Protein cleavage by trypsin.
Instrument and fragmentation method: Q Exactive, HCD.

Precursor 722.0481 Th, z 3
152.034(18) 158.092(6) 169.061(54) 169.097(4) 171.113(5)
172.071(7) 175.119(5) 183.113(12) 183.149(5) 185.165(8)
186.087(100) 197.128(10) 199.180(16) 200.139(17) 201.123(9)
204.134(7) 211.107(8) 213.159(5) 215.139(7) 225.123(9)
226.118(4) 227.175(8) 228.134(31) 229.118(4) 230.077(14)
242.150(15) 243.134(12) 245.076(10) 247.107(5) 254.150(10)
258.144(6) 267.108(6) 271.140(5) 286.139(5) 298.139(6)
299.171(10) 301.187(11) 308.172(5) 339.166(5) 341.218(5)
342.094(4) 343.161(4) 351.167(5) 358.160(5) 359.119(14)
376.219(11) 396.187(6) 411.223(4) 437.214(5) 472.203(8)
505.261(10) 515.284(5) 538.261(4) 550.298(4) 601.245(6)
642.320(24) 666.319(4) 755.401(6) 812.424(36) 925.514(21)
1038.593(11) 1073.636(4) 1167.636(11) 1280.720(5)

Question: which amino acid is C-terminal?
K (lysine).

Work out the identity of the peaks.
158.092 a2
169.061 b2-NH3
171.113 int. IG
186.087 b2
199.180 int. II-CO
200.139 int. LN-CO
215.139 int. EL-CO
225.123 int. EL-H2O
227.175 int. II
228.134 int. LN
230.077 int. ND
242.150 int. QL
243.134 int. EL
245.076 int. DE
258.144 y2-NH3
267.108 int. HE
299.171 b3
308.172 int. GIH
341.218 int. LNL
343.161 int. LND
358.160 int. DEL
359.119 int. NDE
376.219 y3
396.187 b4-NH3
437.214 int. GIHE
472.203 int. LNDE
505.261 y4
642.320 y5
755.401 y6
812.424 y7
925.514 y8
1038.593 y9
1167.636 y10
1280.720 y11

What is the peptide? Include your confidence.
GQLNLNDELEIIGIHETQK
Est. probability: 99%
Runners-up: none close